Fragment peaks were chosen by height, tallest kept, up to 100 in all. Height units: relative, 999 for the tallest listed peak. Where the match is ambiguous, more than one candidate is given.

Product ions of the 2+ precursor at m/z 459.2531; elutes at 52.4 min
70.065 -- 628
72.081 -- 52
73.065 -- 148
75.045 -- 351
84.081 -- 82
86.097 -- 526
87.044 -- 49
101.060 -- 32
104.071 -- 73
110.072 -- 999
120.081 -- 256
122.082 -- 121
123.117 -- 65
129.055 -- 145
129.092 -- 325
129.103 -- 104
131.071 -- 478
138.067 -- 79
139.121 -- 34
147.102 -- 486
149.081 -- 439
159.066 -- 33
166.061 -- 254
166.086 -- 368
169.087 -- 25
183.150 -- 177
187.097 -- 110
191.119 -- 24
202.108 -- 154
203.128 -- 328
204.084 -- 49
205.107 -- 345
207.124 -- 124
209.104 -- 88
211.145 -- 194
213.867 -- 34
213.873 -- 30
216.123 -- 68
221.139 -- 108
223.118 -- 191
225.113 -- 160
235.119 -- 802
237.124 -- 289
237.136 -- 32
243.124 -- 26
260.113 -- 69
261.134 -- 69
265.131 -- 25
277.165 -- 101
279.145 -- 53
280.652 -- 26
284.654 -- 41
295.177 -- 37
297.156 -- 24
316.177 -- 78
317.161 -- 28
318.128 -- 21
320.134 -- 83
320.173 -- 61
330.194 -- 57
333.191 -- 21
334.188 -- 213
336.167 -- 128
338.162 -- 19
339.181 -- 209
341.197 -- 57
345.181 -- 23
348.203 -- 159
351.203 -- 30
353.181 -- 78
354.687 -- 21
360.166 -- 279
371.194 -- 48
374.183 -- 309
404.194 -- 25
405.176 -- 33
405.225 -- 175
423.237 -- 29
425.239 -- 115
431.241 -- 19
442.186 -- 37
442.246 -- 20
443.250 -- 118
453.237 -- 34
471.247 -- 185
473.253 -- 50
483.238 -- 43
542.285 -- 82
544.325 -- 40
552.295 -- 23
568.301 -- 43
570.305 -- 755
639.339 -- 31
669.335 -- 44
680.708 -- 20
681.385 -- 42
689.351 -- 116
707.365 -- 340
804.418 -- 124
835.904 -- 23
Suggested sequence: IPHPVHAF (near certain, 99%)
Formula: C45H64N12O9 | Precursor mass error: -0.3 ppm | Explained intensity: 42% | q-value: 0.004 | Precursor neutral mass: 916.492 Da
Marked peaks: imm(H) (110.072), y5 (570.305), imm(P) (70.065), imm(L/I) (86.097), y1 (166.086), y6 (707.365), y3 (374.183), y2 (237.124), imm(F) (120.081), int HPV (334.188), b2 (211.145), int HPVH (471.247), a2 (183.150), int PVHA (405.225), b3 (348.203), y7 (804.418), b3-18 (330.194), b6^2 (341.197), imm(V) (72.081), y4 (473.253), int PHPVH (568.301), b6 (681.385), b5 (544.325), int PHPVHA (639.339), int PHPV (431.241)

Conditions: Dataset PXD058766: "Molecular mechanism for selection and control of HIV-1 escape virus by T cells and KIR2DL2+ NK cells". Species in the dataset: Homo sapiens and Human immunodeficiency virus 1. Experimental condition: strain: CD4.221-C*12:02; material: B lymphoblastoid cells; treatment: HIV-1 NL4-3 PolV472A infection; genotype: virus Pol V472A mutant; time: 3 days post infection; extract: HLA class I peptides (W6/32 immunoprecipitation); fraction: odd fraction pool. The peptides went into the measurement without being digested by a protease. Spectra from Q Exactive HF.